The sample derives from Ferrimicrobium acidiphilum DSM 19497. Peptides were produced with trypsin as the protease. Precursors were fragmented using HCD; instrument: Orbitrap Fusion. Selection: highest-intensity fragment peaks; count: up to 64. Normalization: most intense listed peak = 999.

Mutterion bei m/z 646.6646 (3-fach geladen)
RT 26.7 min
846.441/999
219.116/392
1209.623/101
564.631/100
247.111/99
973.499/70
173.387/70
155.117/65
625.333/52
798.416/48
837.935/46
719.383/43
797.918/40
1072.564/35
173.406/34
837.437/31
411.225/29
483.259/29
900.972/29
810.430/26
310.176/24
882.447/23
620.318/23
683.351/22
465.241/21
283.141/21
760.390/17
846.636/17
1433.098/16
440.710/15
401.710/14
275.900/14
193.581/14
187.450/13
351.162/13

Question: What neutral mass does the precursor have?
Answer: M = (m/z − 1.00728) × 3 = 1936.972 Da.

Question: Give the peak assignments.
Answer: a2 = 219.116, b2 = 247.111, int. PGQ = 283.141, y2 = 310.176, y3 = 411.225, int. PGQTV = 483.259, y15^3 = 564.631, int. PGQTVH = 620.318, p-CH4SO^3 = 625.333, y13-H2O^2 = 760.390, y14^2 = 797.918, y14^2 isotope = 798.416, y7 = 810.430, y15-H2O^2 = 837.437, y15-NH3^2 = 837.935, y15^2 = 846.441, y8 = 973.499, y9 = 1072.564, y10 = 1209.623

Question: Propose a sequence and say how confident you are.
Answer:
#1 M[Oxidation]VPGQTVHVYGQTLTYK | 0.99